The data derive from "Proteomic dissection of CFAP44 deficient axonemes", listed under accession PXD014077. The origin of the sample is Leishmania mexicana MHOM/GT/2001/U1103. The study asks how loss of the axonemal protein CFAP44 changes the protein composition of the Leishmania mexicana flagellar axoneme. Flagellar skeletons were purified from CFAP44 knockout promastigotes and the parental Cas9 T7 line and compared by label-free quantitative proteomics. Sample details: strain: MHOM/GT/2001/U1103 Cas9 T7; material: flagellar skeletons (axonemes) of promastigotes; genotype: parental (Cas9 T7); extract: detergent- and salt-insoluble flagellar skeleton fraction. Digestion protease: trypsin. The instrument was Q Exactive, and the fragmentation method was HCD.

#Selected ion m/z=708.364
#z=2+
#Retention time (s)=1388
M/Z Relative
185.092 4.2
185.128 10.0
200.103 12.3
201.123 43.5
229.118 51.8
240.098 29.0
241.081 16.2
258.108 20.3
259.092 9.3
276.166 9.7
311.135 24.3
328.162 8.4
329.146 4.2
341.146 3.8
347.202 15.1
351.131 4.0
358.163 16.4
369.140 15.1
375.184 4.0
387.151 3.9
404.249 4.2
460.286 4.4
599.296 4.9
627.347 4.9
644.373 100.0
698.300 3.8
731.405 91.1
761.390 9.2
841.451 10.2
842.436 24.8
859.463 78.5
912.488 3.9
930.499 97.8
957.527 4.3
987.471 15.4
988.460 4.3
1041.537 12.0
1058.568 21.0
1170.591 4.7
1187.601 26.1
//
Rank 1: VEEQAQSPSLATR
Estimated probability: 99%
PTMs: none
Chemical formula: C58H98N18O23
Share of listed intensity explained: 92%
Cleavages seen: 9 of 12
Species: Leishmania mexicana
Residues whose order the peaks leave open: V1-E2, P8-S9, T12-R13
Identified fragments: 276.166: y2, 347.202: y3, 460.286: y4, 644.373: y6, 731.405: y7, 859.463: y8, 930.499: y9, 1058.568: y10, 1187.601: y11, 229.118: b2, 358.163: b3, 627.347: y6-NH3, 841.451: y8-H2O, 842.436: y8-NH3, 912.488: y9-H2O, 1041.537: y10-NH3, 201.123: a2, 185.092: int SP, 185.128: int LA, 200.103: int QA, 240.098: int EQ-H2O, 241.081: int EE-H2O, 258.108: int EQ, 259.092: int EE, 311.135: int EQA-H2O, 328.162: int QAQ, 329.146: int EQA, 369.140: int EEQ-H2O, 387.151: int EEQ